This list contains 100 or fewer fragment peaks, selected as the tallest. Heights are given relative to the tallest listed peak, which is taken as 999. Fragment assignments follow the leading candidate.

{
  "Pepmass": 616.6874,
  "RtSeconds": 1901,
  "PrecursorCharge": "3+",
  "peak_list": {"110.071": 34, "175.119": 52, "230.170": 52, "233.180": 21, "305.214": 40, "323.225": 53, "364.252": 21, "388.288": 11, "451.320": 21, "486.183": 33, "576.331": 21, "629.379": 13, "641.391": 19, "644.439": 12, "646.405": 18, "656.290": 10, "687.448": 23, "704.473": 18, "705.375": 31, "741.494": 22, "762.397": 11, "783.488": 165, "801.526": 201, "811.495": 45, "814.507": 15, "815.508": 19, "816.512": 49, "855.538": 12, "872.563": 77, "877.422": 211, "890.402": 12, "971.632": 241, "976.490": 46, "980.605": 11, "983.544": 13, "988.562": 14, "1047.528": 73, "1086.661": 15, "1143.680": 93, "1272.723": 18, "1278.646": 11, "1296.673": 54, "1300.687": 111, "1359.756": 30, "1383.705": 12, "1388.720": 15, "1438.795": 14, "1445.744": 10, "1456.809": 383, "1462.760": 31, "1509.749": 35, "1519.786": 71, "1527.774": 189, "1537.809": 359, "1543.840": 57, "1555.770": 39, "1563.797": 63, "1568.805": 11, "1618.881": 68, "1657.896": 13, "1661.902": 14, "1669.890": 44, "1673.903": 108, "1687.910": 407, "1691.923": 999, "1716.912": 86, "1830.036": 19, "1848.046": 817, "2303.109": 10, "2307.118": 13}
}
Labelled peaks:
* 175.12 = y1
* 305.21 = tag ion
* 364.25 = a1
* 486.18 = int PSEGD
* 576.33 = b3
* 687.45 = y3-17
* 704.47 = y3
* 705.38 = b4
* 762.40 = b5
* 801.53 = y4
* 855.54 = y5-17
* 872.56 = y5
* 877.42 = b6
* 971.63 = y6
* 976.49 = b7
* 1047.53 = b8
* 1086.66 = y7
* 1143.68 = y8
* 1272.72 = y9
* 1359.76 = y10
* 1438.80 = y11-18
* 1456.81 = y11
* 1848.05 = prec
Interpretation: (+304.21)-SPSEGDVAPPK(+304.21)R
Confidence in the match: firm, 99%
Modified residues: a TMTpro tag on the N-terminus and a TMTpro tag on K11 | Precursor error: +0.3 ppm | Explained intensity: 42% | Backbone bonds with an ion: 10 of 11 | Order taken from the database: P10-K11

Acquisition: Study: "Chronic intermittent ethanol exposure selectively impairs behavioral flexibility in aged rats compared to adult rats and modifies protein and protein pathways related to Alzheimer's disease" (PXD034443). The sample is from Rattus norvegicus. Conditions of this sample: material: hippocampus; time: young adult (8 weeks old at start); tmt mix: ethanol gavage and water gavage rats; fraction: 21. The proteins had been digested by trypsin. The mass spectrometer was Q Exactive HF.